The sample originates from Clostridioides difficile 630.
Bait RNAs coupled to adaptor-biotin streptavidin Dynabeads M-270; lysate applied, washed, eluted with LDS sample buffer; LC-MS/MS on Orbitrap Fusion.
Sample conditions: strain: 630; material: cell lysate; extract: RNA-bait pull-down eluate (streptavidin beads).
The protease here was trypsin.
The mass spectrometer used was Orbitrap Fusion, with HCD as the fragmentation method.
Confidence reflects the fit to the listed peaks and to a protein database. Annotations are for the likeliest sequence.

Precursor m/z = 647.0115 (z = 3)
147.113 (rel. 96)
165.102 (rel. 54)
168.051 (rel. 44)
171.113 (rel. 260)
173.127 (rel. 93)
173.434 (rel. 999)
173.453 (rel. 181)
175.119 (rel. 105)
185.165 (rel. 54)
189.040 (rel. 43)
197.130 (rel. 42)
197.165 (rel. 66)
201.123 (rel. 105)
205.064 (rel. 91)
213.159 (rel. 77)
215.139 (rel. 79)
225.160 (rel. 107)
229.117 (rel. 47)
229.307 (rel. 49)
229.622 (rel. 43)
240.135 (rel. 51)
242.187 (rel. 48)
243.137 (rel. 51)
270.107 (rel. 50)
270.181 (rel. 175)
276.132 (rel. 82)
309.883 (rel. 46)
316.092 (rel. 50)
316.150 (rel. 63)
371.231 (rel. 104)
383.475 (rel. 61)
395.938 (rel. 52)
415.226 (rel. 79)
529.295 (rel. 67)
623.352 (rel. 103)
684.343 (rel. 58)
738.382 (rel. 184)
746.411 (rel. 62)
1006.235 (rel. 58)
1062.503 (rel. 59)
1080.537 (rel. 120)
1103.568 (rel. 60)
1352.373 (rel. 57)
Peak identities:
- y(6), 738.382
- y(9), 1080.537
- b(2)-NH3, 225.160
- b(3), 371.231
- y(5), 623.352
- y(1), 147.113
- b(6), 746.411
- b(2), 242.187
Candidate sequences:
- LKELDFLNDLDAYNKK | 90%
Chemical formula: C88H139N21O28
Theoretical neutral mass: 1938.0098 Da
Mass error: +1.5 ppm
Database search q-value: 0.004